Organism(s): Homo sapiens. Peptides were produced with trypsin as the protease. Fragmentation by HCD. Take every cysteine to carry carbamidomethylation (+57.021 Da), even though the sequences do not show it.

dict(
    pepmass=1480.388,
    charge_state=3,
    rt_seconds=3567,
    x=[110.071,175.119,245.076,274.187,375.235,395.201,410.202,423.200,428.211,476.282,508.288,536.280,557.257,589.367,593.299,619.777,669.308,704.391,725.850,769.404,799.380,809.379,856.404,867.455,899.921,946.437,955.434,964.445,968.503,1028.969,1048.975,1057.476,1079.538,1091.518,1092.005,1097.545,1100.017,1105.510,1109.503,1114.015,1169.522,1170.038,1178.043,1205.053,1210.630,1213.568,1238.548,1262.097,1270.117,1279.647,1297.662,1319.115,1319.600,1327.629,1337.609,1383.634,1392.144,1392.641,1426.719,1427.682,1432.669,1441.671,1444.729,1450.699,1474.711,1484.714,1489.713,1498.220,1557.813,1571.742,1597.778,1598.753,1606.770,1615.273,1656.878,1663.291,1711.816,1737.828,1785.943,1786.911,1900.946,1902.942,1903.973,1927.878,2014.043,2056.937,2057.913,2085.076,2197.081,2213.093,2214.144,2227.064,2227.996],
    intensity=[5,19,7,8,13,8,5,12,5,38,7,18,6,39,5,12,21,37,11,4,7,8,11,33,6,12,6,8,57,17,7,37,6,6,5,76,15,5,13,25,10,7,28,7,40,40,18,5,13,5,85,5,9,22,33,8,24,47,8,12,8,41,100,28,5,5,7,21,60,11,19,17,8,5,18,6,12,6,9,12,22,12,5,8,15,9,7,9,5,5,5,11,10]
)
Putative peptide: VADHIGSEHYEVLFNSEEGIQALDEVIFSLETYDITTVR
Estimated confidence: high
Elemental formula: C198H300N48O68
Explained intensity: 90%
Bonds covered: 34 of 38
Order not fixed by the main ion series: V1-H4, S7-E8
Labelled peaks: 110.071 is imm. H, 175.119 is y1, 245.076 is int(DE), 274.187 is y2, 375.235 is y3, 395.201 is a4, 423.200 is b4, 428.211 is int(EGIQ), 476.282 is y4, 508.288 is a5, 536.280 is b5, 589.367 is y5, 593.299 is b6, 619.777 is b11++, 669.308 is b12++, 704.391 is y6, 725.850 is b13++, 799.380 is b14++, 809.379 is b8, 856.404 is b15++, 867.455 is y7, 899.921 is b16++, 946.437 is b9, 955.434 is b17-H2O++, 964.445 is b17++, 968.503 is y8, 1028.969 is b18++, 1048.975 is b19-NH3++, 1057.476 is b19++, 1079.538 is y9-H2O, 1097.545 is y9, 1105.510 is b20-NH3++, 1109.503 is b10, 1114.015 is b20++, 1169.522 is b21-NH3++, 1178.043 is b21++, 1205.053 is b22-NH3++, 1210.630 is y10, 1213.568 is b22++, 1238.548 is b11, 1270.117 is b23++, 1279.647 is y11-H2O, 1297.662 is y11, 1319.115 is b24-NH3++, 1319.600 is b12-H2O, 1327.629 is b24++, 1337.609 is b12, 1383.634 is b25-NH3++, 1392.144 is b25++, 1392.641 is b25++ isotope, 1426.719 is y12-H2O, 1432.669 is b13-H2O, 1441.671 is b26++, 1444.729 is y12, 1450.699 is b13, 1474.711 is precursor-NH3+++, 1489.713 is b27-NH3++, 1498.220 is b27++, 1557.813 is y13, 1571.742 is b28++, 1597.778 is b14, 1606.770 is b29-NH3++, 1615.273 is b29++, 1656.878 is y14, 1663.291 is b30-NH3++, 1711.816 is b15, 1785.943 is y15, 1900.946 is y16, 1927.878 is b17, 2014.043 is y17, 2056.937 is b18, 2085.076 is y18